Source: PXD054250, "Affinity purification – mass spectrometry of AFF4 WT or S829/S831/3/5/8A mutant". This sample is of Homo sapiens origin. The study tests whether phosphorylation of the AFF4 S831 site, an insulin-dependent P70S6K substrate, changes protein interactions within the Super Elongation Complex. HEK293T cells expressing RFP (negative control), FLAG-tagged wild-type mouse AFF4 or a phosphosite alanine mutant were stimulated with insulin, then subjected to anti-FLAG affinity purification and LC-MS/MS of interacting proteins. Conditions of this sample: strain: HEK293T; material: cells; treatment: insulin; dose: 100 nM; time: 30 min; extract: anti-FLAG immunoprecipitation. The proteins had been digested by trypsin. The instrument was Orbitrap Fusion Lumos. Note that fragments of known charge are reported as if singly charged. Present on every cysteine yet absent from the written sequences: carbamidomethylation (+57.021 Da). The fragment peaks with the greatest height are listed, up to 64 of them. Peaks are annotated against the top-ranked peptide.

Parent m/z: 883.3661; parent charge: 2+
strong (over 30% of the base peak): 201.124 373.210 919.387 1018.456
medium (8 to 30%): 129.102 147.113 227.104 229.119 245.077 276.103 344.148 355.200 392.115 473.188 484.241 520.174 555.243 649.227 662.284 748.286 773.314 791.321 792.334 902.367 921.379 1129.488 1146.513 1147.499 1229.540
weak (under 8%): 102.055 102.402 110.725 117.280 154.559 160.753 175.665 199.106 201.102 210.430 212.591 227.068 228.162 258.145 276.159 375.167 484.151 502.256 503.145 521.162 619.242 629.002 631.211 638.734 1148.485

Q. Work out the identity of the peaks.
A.
147.113	y1 +K
276.159	y2 +E
373.210	y3 +P
502.256	y4 +E
662.284	y5 +C
791.321	y6 +E
919.387	y7 +Q
1018.456	y8 +V
1146.513	y9 +Q
229.119	b2 +VE
344.148	b3 +D
473.188	b4 +E
748.286	b6 +M(ox)Q
129.102	y1-H2O
258.145	y2-H2O
355.200	y3-H2O
484.241	y4-H2O
773.314	y6-H2O
902.367	y7-NH3
1129.488	y9-NH3
201.124	a2
227.068	int ED-H2O
227.104	int EP
245.077	int ED
276.103	int M(ox)Q
392.115	int DEM(ox)
520.174	int DEM(ox)Q
102.055	imm(E)

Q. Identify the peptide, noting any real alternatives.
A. VEDEM(ox)QVQECEPEK (near certain)

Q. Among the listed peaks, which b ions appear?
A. b2, b3, b4 and b6.

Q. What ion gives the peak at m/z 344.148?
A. At m/z 344.148: b3, corresponding to the first 3 residues (VED), charge 1+.

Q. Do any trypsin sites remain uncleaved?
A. None present.

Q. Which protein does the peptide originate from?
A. KN motif and ankyrin repeat domain-containing protein 1 (KANK1, Q14678), residues 1063 to 1076.